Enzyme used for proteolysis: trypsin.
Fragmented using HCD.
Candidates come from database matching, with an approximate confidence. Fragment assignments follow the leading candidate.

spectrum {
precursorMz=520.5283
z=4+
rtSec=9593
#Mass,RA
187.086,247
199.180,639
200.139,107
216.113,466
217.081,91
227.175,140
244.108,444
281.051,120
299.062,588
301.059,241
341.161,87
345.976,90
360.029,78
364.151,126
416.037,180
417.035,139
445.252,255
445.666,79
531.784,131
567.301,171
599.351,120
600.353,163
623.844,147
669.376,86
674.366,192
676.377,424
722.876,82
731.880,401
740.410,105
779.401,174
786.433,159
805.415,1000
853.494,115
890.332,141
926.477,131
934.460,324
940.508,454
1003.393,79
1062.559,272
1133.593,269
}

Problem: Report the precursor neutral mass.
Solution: With 1.00728 as the proton mass, (m/z − 1.00728) × 4 = 2078.084 Da.

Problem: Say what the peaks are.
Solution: 805.415 -> y6; 199.180 -> a2; 216.113 -> GW-CO internal; 244.108 -> GW internal; 676.377 -> y5; 731.880 -> y12(2+); 934.460 -> y7; 1062.559 -> y8; 1133.593 -> y9; 674.366 -> y11(2+); 567.301 -> y9(2+); 623.844 -> y10(2+); 227.175 -> b2; 531.784 -> y8(2+); 364.151 -> FDT internal; 200.139 -> AK internal; 217.081 -> DT internal; 722.876 -> y12-H2O(2+)

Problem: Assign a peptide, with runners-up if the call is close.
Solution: LLGWFDTIAKEEPEKFR
Estimated probability: 99%
Competing matches: none

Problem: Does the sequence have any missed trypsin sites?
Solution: Cleavage was missed after K10 and K15, for a total of 2.